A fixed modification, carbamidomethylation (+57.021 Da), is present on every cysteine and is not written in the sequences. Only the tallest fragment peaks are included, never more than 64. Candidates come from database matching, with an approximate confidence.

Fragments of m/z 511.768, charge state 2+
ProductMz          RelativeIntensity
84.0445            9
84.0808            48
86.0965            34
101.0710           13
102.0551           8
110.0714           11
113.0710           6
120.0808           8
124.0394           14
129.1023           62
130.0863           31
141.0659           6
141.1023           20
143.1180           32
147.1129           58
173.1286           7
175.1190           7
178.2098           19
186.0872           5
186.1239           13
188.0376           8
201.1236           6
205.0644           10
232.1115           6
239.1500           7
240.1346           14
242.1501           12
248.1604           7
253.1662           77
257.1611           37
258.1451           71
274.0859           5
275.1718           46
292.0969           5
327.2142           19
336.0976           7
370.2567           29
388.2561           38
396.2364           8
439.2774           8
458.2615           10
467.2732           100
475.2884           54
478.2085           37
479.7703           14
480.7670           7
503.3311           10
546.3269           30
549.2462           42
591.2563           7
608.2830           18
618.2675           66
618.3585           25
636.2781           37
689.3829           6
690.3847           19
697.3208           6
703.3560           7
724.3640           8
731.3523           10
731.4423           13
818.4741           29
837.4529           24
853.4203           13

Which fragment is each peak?
84.0808 is imm. K-NH3, 86.0965 is imm. L/I, 129.1023 is y1-H2O, 130.0863 is y1-NH3, 141.0659 is b2-CH4SO, 147.1129 is y1, 205.0644 is b2, 274.0859 is b3-H2O, 292.0969 is b3, 479.7703 is precursor-CH4SO++, 503.3311 is y4, 618.3585 is y5, 731.4423 is y6, 818.4741 is y7

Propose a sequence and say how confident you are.
GM[Oxidation]SIDSIRK
Confidence in the match: 99%
Alternative assignments: none close

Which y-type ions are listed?
y1, y4, y5, y6 and y7.

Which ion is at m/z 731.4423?
m/z 731.4423 is assigned as y6, that is, the last 6 residues (IDSIRK), charge 1+.

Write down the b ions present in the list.
b2 and b3.